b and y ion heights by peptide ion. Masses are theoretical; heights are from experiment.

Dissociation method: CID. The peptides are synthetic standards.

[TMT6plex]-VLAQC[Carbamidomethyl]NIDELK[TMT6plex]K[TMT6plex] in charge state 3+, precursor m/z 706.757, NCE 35
(329.2386, 17) (b1)
(367.2704, 5) (y2(2+))
(376.2757, 17) (y1)
(423.8125, 17) (y3(2+))
(442.3227, 16) (b2)
(488.3338, 100) (y4(2+))
(513.3598, 14) (b3)
(545.8472, 9) (y5(2+))
(602.3893, 5) (y6(2+))
(641.4184, 12) (b4)
(659.4108, 6) (y7(2+))
(733.5336, 10) (y2)
(739.4261, 13) (y8(2+))
(801.4490, 6) (b5)
(803.4554, 13) (y9(2+))
(838.9739, 33) (y10(2+))
(846.6177, 5) (y3)
(871.9974, 15) (b11(2+))
(895.5159, 73) (y11(2+))
(915.4919, 10) (b6)
(975.6603, 8) (y4)
(1028.5760, 5) (b7)
(1090.6873, 10) (y5)
(1143.6029, 40) (b8)
(1203.7712, 1) (y6)
(1272.6455, 7) (b9)
(1317.8142, 1) (y7)
(1385.7296, 3) (b10)
(1477.8448, 2) (y8)

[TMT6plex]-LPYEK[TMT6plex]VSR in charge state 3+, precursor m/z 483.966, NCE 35
(175.1190, 9) (y1)
(262.1510, 1) (y2)
(343.2543, 29) (b1)
(359.7423, 21) (y4(2+))
(361.2194, 3) (y3)
(424.2636, 2) (y5(2+))
(440.3070, 2) (b2)
(505.7953, 2) (y6(2+))
(545.3391, 42) (b5(2+))
(554.3217, 100) (y7(2+))
(594.8733, 30) (b6(2+))
(603.3704, 6) (b3)
(638.3893, 51) (b7(2+))
(732.4130, 8) (b4)
(847.5199, 1) (y5)
(1107.6360, 1) (y7)

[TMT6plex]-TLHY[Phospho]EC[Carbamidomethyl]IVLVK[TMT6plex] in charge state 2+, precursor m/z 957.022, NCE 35
(331.2179, 12) (b1)
(376.2757, 100) (y1)
(400.7940, 4) (y5(2+))
(444.3019, 19) (b2)
(475.3441, 44) (y2)
(477.2202, 9) (b5(2+))
(545.3306, 4) (y7(2+))
(557.2355, 21) (b6(2+))
(581.3608, 27) (b3)
(588.4282, 67) (y3)
(613.7775, 10) (b7(2+))
(663.3118, 22) (b8(2+))
(666.8455, 1) (y8(2+))
(687.4966, 41) (y4)
(719.8538, 13) (b9(2+))
(735.3749, 5) (y9(2+))
(769.3880, 7) (b10(2+))
(791.9169, 12) (y10(2+))
(800.5807, 20) (y5)
(824.3905, 19) (b4)
(960.6113, 3) (y6)
(1089.6539, 22) (y7)
(1113.4637, 10) (b6)
(1226.5479, 27) (b7)
(1325.6162, 67) (b8)
(1332.6836, 28) (y8)
(1438.7003, 39) (b9)
(1469.7426, 22) (y9)
(1537.7687, 63) (b10)
(1582.8265, 17) (y10)

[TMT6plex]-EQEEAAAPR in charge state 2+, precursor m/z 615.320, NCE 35
(175.1190, 3) (y1)
(272.1717, 13) (y2)
(343.2088, 6) (y3)
(359.2128, 29) (b1)
(414.2459, 7) (y4)
(485.2831, 94) (y5)
(487.2714, 25) (b2)
(743.3682, 17) (y7)
(745.3566, 78) (b4)
(816.3937, 29) (b5)
(871.4268, 37) (y8)
(887.4308, 57) (b6)
(958.4679, 100) (b7)
(1055.5206, 8) (b8)

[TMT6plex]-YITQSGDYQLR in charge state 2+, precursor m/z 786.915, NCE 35
(376.1903, 2) (y6(2+))
(393.2336, 24) (b1)
(416.2616, 2) (y3)
(506.3176, 20) (b2)
(579.3250, 100) (y4)
(607.3653, 9) (b3)
(694.3519, 2) (y5)
(735.4238, 13) (b4)
(751.3734, 5) (y6)
(822.4559, 7) (b5)
(838.4053, 13) (y7)
(879.4774, 3) (b6)
(966.4639, 7) (y8)
(994.5043, 81) (b7)
(1067.5116, 30) (y9)
(1157.5676, 6) (b8)
(1180.5957, 23) (y10)
(1285.6262, 7) (b9)
(1398.7102, 9) (b10)

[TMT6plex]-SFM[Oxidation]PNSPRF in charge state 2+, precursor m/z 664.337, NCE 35
(253.6397, 4) (y4(2+))
(317.2022, 31) (b1)
(419.2401, 37) (y3)
(464.2707, 29) (b2)
(506.2722, 17) (y4)
(581.7975, 77) (b8(2+))
(611.3060, 100) (b3)
(620.3151, 10) (y5)
(717.3679, 85) (y6)
(822.4017, 23) (b5)
(864.4033, 17) (y7)
(909.4338, 65) (b6)
(1011.4717, 23) (y8)

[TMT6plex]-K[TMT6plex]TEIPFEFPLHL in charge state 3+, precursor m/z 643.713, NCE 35
(269.1608, 11) (y2)
(294.2177, 1) (b1(2+))
(409.2628, 20) (b3(2+))
(451.7422, 3) (y7(2+))
(465.8049, 12) (b4(2+))
(479.2976, 6) (y4)
(500.2686, 3) (y8(2+))
(514.3312, 3) (b5(2+))
(587.4281, 18) (b1)
(621.3319, 2) (y10(2+))
(626.3661, 8) (y5)
(652.3867, 43) (b7(2+))
(725.9210, 90) (b8(2+))
(774.4473, 29) (b9(2+))
(817.5184, 13) (b3)
(830.9894, 100) (b10(2+))
(899.5188, 1) (b11(2+))
(902.4771, 1) (y7)
(930.6024, 10) (b4)
(999.5298, 6) (y8)
(1112.6139, 1) (y9)

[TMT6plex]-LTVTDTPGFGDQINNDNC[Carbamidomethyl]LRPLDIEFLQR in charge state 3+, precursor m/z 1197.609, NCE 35
(343.2543, 4) (b1)
(416.2616, 2) (y3)
(444.3019, 9) (b2)
(543.3704, 10) (b3)
(563.3300, 15) (y4)
(643.8644, 2) (y10(2+))
(644.4180, 6) (b4)
(692.3726, 4) (y5)
(700.4064, 2) (y11(2+))
(759.4450, 82) (b5)
(780.4218, 2) (y12(2+))
(805.4567, 79) (y6)
(837.4432, 42) (y13(2+))
(860.4927, 20) (b6)
(894.9567, 3) (y14(2+))
(920.4836, 5) (y7)
(951.9781, 2) (y15(2+))
(957.5454, 1) (b7)
(1008.9996, 4) (y16(2+))
(1014.5669, 4) (b8)
(1033.5676, 2) (y8)
(1065.5416, 4) (y17(2+))
(1129.5709, 65) (y18(2+))
(1130.6205, 48) (y9)
(1161.6353, 21) (b9)
(1187.0845, 3) (y19(2+))
(1215.5952, 5) (y20(2+))
(1218.6567, 3) (b10)
(1279.6290, 2) (b21(2+))
(1286.7216, 2) (y10)
(1289.1294, 2) (y21(2+))
(1317.6401, 26) (y22(2+))
(1333.6837, 40) (b11)
(1336.1710, 11) (b22(2+))
(1366.1665, 34) (y23(2+))
(1393.6844, 76) (b23(2+))
(1399.8057, 5) (y11)
(1416.6903, 100) (y24(2+))
(1450.2266, 4) (b24(2+))
(1461.7423, 3) (b12)
(1474.2037, 7) (y25(2+))
(1524.7277, 21) (y26(2+))
(1559.8363, 2) (y12)
(1574.8263, 16) (b13)
(1644.8241, 4) (b27(2+))
(1673.8792, 10) (y13)
(1688.8693, 2) (b14)
(1708.8533, 14) (b28(2+))
(1802.9122, 1) (b15)
(1917.9392, 22) (b16)